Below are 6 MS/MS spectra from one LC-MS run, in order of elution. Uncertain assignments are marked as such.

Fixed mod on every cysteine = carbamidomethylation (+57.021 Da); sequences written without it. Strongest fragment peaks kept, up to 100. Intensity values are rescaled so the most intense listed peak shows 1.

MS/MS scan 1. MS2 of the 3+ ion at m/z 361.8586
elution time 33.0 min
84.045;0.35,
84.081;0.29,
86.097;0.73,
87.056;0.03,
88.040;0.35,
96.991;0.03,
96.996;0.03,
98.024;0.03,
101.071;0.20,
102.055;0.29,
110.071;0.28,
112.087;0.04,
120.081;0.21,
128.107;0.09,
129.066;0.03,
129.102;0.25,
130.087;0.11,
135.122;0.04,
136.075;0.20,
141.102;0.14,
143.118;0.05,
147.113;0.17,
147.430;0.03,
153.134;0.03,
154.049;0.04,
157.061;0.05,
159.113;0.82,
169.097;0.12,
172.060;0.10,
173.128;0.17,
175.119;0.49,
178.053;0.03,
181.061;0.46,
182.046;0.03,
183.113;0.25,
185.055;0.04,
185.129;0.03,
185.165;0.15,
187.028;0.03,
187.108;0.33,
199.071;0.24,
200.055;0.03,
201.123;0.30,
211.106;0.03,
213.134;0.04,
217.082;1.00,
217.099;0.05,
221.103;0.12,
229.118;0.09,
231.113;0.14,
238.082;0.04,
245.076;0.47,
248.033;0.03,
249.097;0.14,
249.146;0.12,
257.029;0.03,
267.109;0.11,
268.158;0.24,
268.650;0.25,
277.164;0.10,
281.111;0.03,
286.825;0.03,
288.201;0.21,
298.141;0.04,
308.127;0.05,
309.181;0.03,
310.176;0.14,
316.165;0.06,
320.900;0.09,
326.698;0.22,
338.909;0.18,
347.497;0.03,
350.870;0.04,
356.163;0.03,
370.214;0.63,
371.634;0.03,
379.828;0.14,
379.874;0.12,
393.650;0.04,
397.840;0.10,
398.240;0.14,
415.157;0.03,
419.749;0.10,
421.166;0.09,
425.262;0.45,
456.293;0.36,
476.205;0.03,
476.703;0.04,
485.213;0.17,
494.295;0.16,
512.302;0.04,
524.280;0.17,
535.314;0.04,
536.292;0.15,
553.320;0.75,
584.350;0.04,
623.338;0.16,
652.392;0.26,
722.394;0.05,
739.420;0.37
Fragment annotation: 175.119 -> y1 +R, 288.201 -> y2 +I, 425.262 -> y3 +H, 213.134 -> y3²⁺, 553.320 -> y4 +Q, 277.164 -> y4²⁺, 652.392 -> y5 +V, 326.698 -> y5²⁺, 739.420 -> y6 +S, 370.214 -> y6²⁺, 419.749 -> y7²⁺ +V, 245.076 -> b2 +DE, 536.292 -> y4-NH3, 268.650 -> y4-NH3²⁺, 722.394 -> y6-NH3, 88.040 -> a1, 217.082 -> a2, 159.113 -> VS-CO internal, 169.097 -> VS-H2O internal, 187.108 -> VS internal, 201.123 -> EV-CO internal, 211.106 -> EV-H2O internal, 229.118 -> EV internal, 84.045 -> imm(E-H2O), 86.097 -> imm(L/I), 101.071 -> imm(Q), 102.055 -> imm(E), 110.071 -> imm(H), 112.087 -> imm(R-NH3)
Peptide: DEVSVQHIR at M+1, probability 99%
Modified residues: none; From protein: Tetratricopeptide repeat protein 19, mitochondrial (Ttc19, Q8CC21); Location: 343-351; Order not shown by the fragments: D1-E2

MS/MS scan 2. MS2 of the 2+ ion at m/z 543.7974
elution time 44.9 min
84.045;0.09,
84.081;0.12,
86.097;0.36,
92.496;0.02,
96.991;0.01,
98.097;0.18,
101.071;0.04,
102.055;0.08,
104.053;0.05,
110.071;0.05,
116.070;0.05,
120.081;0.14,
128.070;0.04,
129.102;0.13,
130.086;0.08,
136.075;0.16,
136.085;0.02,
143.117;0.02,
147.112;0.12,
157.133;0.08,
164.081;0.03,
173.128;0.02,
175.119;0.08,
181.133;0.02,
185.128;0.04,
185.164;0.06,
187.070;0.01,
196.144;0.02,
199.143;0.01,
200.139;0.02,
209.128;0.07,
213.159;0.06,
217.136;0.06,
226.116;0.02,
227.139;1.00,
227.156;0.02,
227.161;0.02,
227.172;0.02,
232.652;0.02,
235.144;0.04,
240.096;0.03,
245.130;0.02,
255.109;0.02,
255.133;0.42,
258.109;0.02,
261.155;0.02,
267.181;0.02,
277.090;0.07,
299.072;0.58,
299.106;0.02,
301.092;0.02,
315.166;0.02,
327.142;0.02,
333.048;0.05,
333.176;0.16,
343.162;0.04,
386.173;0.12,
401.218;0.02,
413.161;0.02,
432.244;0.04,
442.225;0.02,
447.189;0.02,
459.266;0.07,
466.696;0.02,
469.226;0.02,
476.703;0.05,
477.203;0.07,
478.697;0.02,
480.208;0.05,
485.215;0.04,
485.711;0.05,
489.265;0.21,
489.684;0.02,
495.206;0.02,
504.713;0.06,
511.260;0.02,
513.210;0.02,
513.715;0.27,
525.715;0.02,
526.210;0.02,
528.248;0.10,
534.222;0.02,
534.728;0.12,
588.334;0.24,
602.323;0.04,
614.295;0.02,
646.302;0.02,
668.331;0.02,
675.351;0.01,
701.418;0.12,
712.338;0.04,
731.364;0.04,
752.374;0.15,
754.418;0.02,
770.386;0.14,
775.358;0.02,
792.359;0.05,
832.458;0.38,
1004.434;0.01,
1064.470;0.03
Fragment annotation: 147.112 -> y1 +K, 333.176 -> y3 +GE, 432.244 -> y4 +V, 489.265 -> y5 +G, 588.334 -> y6 +V, 701.418 -> y7 +I, 832.458 -> y8 +M, 255.133 -> b2 +[Delta:H(2)C(2)]-EV, 386.173 -> b3 +M, 754.418 -> b7, 129.102 -> y1-H2O, 130.086 -> y1-NH3, 315.166 -> y3-H2O, 128.070 -> a1, 227.139 -> a2, 185.164 -> IV-CO internal, 187.070 -> GE internal, 213.159 -> IV internal, 217.136 -> MI-CO internal, 245.130 -> MI internal, 343.162 -> GVGE internal, 401.218 -> MIVG internal, 84.045 -> imm(E-H2O), 84.081 -> imm(K-NH3), 86.097 -> imm(L/I), 102.055 -> imm(E), 104.053 -> imm(M)
Peptide: [Delta:H(2)C(2)]-EVMIVGVGEK, probability 90%
Modified residues: an acetaldehyde adduct on the N-terminus; From protein: ATP synthase F(1) complex subunit gamma, mitochondrial (Atp5f1c, Q91VR2); Location: 127-136; Order not shown by the fragments: E1-V2, G8-E9

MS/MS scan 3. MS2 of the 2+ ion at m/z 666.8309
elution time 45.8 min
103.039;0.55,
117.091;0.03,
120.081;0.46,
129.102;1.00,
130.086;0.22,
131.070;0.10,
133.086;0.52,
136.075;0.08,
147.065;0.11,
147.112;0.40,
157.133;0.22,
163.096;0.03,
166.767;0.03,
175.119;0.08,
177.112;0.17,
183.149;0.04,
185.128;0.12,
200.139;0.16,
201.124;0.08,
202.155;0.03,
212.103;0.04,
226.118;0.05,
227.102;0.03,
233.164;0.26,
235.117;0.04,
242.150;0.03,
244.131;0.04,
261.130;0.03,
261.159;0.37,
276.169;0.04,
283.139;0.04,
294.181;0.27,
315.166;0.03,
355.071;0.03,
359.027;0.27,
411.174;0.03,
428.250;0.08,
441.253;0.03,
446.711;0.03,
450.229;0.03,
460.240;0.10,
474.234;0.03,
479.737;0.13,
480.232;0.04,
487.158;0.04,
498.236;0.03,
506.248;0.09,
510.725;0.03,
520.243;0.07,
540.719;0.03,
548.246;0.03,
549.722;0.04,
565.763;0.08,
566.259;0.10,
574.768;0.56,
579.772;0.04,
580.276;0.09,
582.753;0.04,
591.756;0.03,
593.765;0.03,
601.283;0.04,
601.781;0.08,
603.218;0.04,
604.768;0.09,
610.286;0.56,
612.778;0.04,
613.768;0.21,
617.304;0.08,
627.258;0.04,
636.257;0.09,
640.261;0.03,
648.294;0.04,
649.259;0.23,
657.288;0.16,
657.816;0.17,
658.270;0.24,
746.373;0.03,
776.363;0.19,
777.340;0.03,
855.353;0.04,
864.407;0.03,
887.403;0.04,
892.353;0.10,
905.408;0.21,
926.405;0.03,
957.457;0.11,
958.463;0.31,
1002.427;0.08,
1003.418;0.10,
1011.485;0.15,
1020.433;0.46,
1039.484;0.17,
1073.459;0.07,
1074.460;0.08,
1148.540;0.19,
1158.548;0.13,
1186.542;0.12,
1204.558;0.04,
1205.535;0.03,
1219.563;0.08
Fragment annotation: 147.112 -> y1 +K, 294.181 -> y2 +F, 441.253 -> y3 +F, 905.408 -> y8, 1020.433 -> y9 +D, 510.725 -> y9²⁺, 1148.540 -> y10 +K, 574.768 -> y10²⁺, 1219.563 -> y11 +A, 610.286 -> y11²⁺, 185.128 -> b2 +IA, 428.250 -> b4 +KD, 446.711 -> b9²⁺, 1039.484 -> b10 +F, 520.243 -> b10²⁺, 1186.542 -> b11 +F, 129.102 -> y1-H2O, 130.086 -> y1-NH3, 276.169 -> y2-H2O, 887.403 -> y8-H2O, 1002.427 -> y9-H2O, 1003.418 -> y9-NH3, 565.763 -> y10-H2O²⁺, 566.259 -> y10-NH3²⁺, 601.283 -> y11-H2O²⁺, 601.781 -> y11-NH3²⁺, 157.133 -> a2, 1011.485 -> a10, 1158.548 -> a11, 657.816 -> precursor-H2O²⁺, 315.166 -> AKD internal, 120.081 -> imm(F)
Peptide: IAKDEGANAFFK with a sodium ion in place of a proton (+21.982 Da) (unlocalised), probability 90%
From protein: ADP/ATP translocase 1 (Slc25a4, P48962); Location: 261-272

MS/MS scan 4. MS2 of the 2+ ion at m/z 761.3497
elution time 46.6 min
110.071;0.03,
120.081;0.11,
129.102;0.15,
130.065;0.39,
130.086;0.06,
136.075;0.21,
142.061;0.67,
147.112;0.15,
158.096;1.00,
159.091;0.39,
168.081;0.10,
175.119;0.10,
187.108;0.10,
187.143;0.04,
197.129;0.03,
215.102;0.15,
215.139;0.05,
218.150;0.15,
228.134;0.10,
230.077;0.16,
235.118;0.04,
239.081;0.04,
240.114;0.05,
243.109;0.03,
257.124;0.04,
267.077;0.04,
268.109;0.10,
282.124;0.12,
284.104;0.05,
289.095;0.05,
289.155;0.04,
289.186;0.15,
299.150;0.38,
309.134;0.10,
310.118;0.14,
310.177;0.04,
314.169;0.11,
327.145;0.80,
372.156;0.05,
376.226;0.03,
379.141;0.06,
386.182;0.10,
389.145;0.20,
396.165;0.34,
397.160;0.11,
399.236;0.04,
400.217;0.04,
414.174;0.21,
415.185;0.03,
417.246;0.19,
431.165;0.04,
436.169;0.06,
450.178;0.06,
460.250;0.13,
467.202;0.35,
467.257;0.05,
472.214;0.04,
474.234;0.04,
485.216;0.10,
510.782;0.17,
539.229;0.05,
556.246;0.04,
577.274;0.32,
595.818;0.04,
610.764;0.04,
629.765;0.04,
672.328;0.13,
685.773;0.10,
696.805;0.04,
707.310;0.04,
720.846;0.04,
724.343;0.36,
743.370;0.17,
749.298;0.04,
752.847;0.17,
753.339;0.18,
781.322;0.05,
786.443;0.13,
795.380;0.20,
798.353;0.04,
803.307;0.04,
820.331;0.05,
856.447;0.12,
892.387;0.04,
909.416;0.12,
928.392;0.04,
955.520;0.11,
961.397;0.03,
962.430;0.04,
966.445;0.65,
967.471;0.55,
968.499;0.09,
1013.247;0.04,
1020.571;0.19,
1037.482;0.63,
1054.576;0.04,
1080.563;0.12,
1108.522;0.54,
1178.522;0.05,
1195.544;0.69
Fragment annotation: 147.112 -> y1 +K, 218.150 -> y2 +A, 289.186 -> y3 +A, 417.246 -> y4 +Q, 577.274 -> y5 +C, 724.343 -> y6 +F, 795.380 -> y7 +A, 909.416 -> y8 +N, 966.445 -> y9 +G, 1037.482 -> y10 +A, 1108.522 -> y11 +A, 1195.544 -> y12 +S, 327.145 -> b2 +[Delta:H(2)C(2)]-NW, 414.174 -> b3 +S, 485.216 -> b4 +A, 556.246 -> b5 +A, 798.353 -> b8 +GNA, 129.102 -> y1-H2O, 130.086 -> y1-NH3, 399.236 -> y4-H2O, 400.217 -> y4-NH3, 707.310 -> y6-NH3, 892.387 -> y8-NH3, 1178.522 -> y12-NH3, 309.134 -> b2-H2O, 310.118 -> b2-NH3, 396.165 -> b3-H2O, 467.202 -> b4-H2O, 539.229 -> b5-NH3, 781.322 -> b8-NH3, 928.392 -> b9-NH3, 299.150 -> a2, 386.182 -> a3, 243.109 -> AGN internal, 289.095 -> CQ internal, 379.141 -> AFC internal, 120.081 -> imm(F), 159.091 -> imm(W)
Peptide: [Delta:H(2)C(2)]-NWSAAGNAFCQAAK, probability 35%; none of these, probability 65%

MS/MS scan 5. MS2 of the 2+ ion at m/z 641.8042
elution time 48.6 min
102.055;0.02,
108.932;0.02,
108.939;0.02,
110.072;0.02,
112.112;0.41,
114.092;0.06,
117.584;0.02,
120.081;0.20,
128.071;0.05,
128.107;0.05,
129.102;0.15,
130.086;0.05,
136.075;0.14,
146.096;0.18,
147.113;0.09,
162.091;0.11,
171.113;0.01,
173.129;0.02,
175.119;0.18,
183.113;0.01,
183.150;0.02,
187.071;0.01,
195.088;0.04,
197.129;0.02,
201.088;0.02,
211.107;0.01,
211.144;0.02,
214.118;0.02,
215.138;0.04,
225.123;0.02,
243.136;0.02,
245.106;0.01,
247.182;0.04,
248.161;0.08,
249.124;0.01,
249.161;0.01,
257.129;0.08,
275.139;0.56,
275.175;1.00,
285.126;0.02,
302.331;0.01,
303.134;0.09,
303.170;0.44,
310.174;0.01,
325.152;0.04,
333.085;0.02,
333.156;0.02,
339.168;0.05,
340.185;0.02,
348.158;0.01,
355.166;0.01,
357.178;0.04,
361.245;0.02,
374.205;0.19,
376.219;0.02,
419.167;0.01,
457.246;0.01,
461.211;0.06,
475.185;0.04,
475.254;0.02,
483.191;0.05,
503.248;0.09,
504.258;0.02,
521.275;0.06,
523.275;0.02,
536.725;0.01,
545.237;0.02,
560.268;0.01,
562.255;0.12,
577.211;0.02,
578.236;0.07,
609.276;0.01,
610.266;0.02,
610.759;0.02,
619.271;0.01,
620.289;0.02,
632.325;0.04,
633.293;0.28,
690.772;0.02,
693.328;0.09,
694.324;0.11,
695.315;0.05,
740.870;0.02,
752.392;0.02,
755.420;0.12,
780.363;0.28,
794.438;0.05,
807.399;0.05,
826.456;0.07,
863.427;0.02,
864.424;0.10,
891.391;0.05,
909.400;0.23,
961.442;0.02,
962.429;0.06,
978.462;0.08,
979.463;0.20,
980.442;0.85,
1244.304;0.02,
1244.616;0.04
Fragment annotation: 175.119 -> y1 +R, 461.211 -> y4 +GND, 562.255 -> y5 +T, 633.293 -> y6 +A, 780.363 -> y7 +F, 909.400 -> y8 +E, 980.442 -> y9 +A, 303.170 -> b2 +[Delta:H(2)C(2)]-YL, 374.205 -> b3 +A, 503.248 -> b4 +E, 545.237 -> y5-NH3, 891.391 -> y8-H2O, 962.429 -> y9-H2O, 162.091 -> a1, 275.175 -> a2, 475.254 -> a4, 201.088 -> AE internal, 348.158 -> AEF internal, 102.055 -> imm(E), 120.081 -> imm(F), 136.075 -> imm(Y)
Peptide: [Delta:H(2)C(2)]-YLAEFATGNDR, probability 75%; none of these, probability 25%

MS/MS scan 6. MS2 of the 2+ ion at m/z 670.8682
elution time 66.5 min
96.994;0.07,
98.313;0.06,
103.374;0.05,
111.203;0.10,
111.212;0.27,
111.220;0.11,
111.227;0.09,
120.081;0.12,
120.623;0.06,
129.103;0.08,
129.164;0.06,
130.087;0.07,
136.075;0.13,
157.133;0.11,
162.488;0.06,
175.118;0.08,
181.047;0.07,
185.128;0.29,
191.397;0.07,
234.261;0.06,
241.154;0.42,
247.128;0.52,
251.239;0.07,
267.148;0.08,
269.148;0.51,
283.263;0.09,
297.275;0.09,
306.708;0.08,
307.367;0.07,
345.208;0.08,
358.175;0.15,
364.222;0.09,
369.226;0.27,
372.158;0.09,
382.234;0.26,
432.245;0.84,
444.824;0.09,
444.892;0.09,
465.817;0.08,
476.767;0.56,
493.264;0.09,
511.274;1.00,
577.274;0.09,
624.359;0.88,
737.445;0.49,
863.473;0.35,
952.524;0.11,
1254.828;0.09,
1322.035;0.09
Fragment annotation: 247.128 -> y2 +LD, 269.148 -> b2 +[Delta:H(2)C(2)]-EL, 382.234 -> b3 +I, 511.274 -> b4 +E, 624.359 -> b5 +I, 737.445 -> b6 +I, 952.524 -> b9 +SGA, 364.222 -> b3-H2O, 493.264 -> b4-H2O, 863.473 -> b8-H2O, 241.154 -> a2, 157.133 -> AL-CO internal, 185.128 -> AL internal
Peptide: [Delta:H(2)C(2)]-ELIEIISGAAALD, probability 90%
Modified residues: an acetaldehyde adduct on the N-terminus; Order not shown by the fragments: E1-L2, S7-A9, L12-D13

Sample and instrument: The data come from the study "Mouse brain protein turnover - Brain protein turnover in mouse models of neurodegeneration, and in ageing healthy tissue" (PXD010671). Sample species: Mus musculus. Experimental condition: medium: heavy lysine (13C6-lysine) diet. Peptides were produced with trypsin as the protease. Instrument: Q Exactive; fragmentation: HCD.